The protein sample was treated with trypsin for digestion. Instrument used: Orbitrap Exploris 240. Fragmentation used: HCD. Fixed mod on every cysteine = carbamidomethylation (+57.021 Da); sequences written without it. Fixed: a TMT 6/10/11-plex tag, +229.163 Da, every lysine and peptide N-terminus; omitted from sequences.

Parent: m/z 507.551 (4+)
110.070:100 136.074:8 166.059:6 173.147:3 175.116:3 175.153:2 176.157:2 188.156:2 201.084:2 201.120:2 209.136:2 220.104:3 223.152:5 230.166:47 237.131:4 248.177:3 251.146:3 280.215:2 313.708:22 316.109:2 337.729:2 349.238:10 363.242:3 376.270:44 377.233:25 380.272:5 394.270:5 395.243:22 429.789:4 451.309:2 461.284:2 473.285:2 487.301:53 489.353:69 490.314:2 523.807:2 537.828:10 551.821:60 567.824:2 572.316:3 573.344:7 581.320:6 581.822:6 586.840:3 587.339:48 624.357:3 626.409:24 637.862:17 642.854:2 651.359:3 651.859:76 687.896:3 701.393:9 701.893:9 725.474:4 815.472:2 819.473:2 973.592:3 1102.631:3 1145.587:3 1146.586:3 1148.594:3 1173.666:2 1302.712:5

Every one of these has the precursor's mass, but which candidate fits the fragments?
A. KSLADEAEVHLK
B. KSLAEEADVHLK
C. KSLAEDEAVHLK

A, KSLADEAEVHLK.

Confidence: 0.99
What each peak is:
m/z 110.070: Imm-H
m/z 201.084: int. EA
m/z 201.120: int. SL
m/z 209.136: int. VH-CO
m/z 223.152: int. HL-CO
m/z 230.166: cleaved tag
m/z 237.131: int. VH
m/z 251.146: int. HL
m/z 313.708: y3 2+
m/z 316.109: int. ADE
m/z 337.729: b2 2+
m/z 363.242: y4 2+
m/z 376.270: y1
m/z 394.270: b3 2+
m/z 429.789: b4 2+
m/z 487.301: b5 2+
m/z 489.353: y2
m/z 551.821: b6 2+
m/z 587.339: b7 2+
m/z 626.409: y3
m/z 642.854: b8-H2O 2+
m/z 651.859: b8 2+
m/z 701.393: b9 2+
m/z 701.893: b9 2+ isotope
m/z 725.474: y4
m/z 973.592: b5
m/z 1102.631: b6
m/z 1173.666: b7
m/z 1302.712: b8